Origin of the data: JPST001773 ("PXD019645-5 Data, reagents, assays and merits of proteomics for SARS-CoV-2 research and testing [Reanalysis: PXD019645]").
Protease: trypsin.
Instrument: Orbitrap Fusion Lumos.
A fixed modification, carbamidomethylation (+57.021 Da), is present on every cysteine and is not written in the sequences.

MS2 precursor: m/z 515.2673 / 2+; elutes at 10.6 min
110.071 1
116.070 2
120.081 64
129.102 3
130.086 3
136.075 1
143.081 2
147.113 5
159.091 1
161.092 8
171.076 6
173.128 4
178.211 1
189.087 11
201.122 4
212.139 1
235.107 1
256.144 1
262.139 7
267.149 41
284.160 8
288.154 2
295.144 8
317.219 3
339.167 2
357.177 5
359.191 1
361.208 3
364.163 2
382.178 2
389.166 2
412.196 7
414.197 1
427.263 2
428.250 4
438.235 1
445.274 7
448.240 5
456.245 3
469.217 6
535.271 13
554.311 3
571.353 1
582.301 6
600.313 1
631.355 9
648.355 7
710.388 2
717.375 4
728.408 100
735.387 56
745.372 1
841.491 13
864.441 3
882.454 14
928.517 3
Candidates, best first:
* FFSLSSVDK (confident, 99%)
Modified residues: none | Precursor mass error: +2.1 ppm | Backbone bonds with an ion: 8 of 8
Peaks accounted for: 147.113 = y1, 262.139 = y2, 361.208 = y3, 448.240 = y4, 535.271 = y5, 648.355 = y6, 735.387 = y7, 882.454 = y8, 295.144 = b2, 382.178 = b3, 129.102 = y1-H2O, 130.086 = y1-NH3, 717.375 = y7-H2O, 359.191 = y7-H2O^2, 864.441 = y8-H2O, 364.163 = b3-H2O, 267.149 = a2, 173.128 = internal SL-CO, 201.122 = internal SL, 235.107 = internal FS, 288.154 = internal SLS, 389.166 = internal SSVD, 120.081 = immonium F